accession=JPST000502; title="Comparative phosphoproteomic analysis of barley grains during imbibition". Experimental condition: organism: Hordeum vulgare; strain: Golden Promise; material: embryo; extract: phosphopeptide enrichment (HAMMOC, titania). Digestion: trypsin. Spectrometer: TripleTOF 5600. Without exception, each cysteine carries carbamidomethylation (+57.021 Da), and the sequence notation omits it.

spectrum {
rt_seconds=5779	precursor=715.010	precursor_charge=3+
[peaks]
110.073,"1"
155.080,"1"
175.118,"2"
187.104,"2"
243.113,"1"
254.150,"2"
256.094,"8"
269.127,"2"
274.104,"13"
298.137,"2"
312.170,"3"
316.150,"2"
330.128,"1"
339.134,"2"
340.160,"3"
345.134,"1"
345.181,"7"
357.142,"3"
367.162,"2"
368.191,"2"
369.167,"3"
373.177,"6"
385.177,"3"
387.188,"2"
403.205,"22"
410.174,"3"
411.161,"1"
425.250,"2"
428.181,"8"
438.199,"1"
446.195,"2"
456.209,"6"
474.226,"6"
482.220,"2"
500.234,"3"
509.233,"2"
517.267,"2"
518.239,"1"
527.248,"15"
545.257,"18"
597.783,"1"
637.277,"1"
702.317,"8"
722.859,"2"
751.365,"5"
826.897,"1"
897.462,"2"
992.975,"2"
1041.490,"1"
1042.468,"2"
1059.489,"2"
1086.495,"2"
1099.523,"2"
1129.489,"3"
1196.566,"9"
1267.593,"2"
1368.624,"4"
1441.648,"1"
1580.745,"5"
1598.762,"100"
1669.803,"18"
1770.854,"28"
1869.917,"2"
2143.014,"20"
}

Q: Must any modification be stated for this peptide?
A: No.

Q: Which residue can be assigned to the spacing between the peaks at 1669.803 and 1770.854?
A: A difference of 101.051 is observed; it matches threonine (T), residue mass 101.048.

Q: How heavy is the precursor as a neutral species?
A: It comes to 2142.008 Da, via (m/z − 1.00728) × 3.

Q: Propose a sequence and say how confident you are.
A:
- ASDVTAPGGGALSGGSRPSDGGGGR (confident)

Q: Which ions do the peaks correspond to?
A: 1598.762 -> y19, 1770.854 -> y21, 403.205 -> y5, 2143.014 -> precursor, 1669.803 -> y20, 545.257 -> b6, 527.248 -> b6-H2O, 274.104 -> b3, 256.094 -> b3-H2O, 702.317 -> y8, 373.177 -> b4, 474.226 -> b5, 456.209 -> b5-H2O, 751.365 -> y18^2, 1580.745 -> y19-H2O, 340.160 -> int(PGGGA), 1129.489 -> y13-NH3, 357.142 -> int(PSDG), 1042.468 -> y12-NH3, 992.975 -> y23^2, 1267.593 -> b16-H2O, 1869.917 -> y22, 722.859 -> y17^2, 269.127 -> int(PGGG), 316.150 -> int(DVT), 387.188 -> int(DVTA), 175.118 -> y1, 1059.489 -> y12, 826.897 -> y20-NH3^2, 1041.490 -> y12-H2O, 518.239 -> y6, 155.080 -> int(PG)

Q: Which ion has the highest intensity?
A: m/z 1598.762 is assigned as y19, that is, the last 19 residues (PGGGALSGGSRPSDGGGGR), charge 1+.

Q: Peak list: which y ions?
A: y1, y5, y6, y8, y12, y17, y18, y19, y20, y21, y22 and y23.